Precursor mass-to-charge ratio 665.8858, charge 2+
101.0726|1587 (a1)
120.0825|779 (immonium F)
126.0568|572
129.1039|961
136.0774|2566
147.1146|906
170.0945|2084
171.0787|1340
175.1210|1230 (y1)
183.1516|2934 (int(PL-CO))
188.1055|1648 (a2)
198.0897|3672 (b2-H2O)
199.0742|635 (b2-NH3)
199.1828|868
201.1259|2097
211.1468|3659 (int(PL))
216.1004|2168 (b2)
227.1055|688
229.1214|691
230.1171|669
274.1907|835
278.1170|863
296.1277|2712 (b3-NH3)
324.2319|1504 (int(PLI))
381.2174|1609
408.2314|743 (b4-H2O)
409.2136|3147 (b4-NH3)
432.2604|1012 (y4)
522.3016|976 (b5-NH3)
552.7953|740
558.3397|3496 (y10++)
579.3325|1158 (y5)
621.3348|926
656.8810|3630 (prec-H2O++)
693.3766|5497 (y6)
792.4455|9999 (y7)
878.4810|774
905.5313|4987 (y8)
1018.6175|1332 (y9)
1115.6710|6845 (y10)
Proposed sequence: QSPLIVNFSGIR - 99%
Modifications: none
Monoisotopic mass: 1329.7405 Da
Error: +12.4 ppm
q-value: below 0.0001
Protein: Accessory Sec system protein Asp2 (asp2, A0AB35FYP7)
Neutral mass: 1329.757 Da
Stretches of unproven order: Q1-S2, S9-I11

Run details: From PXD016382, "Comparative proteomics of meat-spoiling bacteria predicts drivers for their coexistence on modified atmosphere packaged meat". Recorded for this sample: material: bacterial cells; medium: meat simulation medium; time: exponential growth phase. Protein digestion was performed with trypsin. Instrument = Q Exactive HF-X; fragmentation = HCD.